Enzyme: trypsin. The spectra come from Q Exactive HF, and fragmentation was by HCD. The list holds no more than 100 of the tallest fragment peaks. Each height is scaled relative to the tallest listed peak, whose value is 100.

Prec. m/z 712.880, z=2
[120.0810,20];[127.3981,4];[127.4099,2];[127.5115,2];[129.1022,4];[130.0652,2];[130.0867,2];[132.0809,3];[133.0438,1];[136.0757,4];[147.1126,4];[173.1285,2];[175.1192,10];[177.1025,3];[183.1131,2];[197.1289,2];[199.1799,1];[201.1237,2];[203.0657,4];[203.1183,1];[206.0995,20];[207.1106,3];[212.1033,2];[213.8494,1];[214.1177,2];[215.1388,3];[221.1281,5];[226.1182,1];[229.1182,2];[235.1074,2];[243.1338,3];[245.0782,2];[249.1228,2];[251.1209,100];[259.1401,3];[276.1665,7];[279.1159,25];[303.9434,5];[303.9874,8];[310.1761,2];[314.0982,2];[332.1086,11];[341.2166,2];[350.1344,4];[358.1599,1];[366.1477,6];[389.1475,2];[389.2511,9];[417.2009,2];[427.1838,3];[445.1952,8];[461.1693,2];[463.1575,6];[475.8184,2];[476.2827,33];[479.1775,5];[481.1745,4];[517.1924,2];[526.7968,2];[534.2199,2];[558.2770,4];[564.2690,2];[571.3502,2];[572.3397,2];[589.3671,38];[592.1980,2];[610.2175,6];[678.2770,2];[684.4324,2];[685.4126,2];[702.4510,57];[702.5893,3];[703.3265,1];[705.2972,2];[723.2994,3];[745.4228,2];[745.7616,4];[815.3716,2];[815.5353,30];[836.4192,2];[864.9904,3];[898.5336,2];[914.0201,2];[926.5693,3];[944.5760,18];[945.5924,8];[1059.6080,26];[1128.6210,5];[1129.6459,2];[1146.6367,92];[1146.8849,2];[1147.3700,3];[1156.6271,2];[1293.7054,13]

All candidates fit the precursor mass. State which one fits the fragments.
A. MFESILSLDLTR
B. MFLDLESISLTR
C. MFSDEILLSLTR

C; MFSDEILLSLTR. Per candidate, the matched b and y ions number 6 for A, 8 for B and 16 for C.

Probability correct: 99%
Assigned peaks: 175.1192 is y(1) | 276.1665 is y(2) | 389.2511 is y(3) | 476.2827 is y(4) | 589.3671 is y(5) | 702.4510 is y(6) | 815.5353 is y(7) | 944.5760 is y(8) | 1059.6080 is y(9) | 1146.6367 is y(10) | 1293.7054 is y(11) | 279.1159 is b(2) | 366.1477 is b(3) | 481.1745 is b(4) | 610.2175 is b(5) | 723.2994 is b(6) | 259.1401 is y(2)-NH3 | 571.3502 is y(5)-H2O | 572.3397 is y(5)-NH3 | 926.5693 is y(8)-H2O | 1128.6210 is y(10)-H2O | 705.2972 is b(6)-H2O | 251.1209 is a(2) | 173.1285 is internal LS-CO | 183.1131 is internal LS-H2O | 197.1289 is internal LT-H2O | 201.1237 is internal LS | 203.0657 is internal SD | 207.1106 is internal FS-CO | 215.1388 is internal LT | 235.1074 is internal FS | 243.1338 is internal EI | 245.0782 is internal DE | 314.0982 is internal SDE-H2O | 332.1086 is internal SDE | 350.1344 is internal FSD | 358.1599 is internal DEI | 445.1952 is internal SDEI | 479.1775 is internal FSDE | 120.0810 is imm F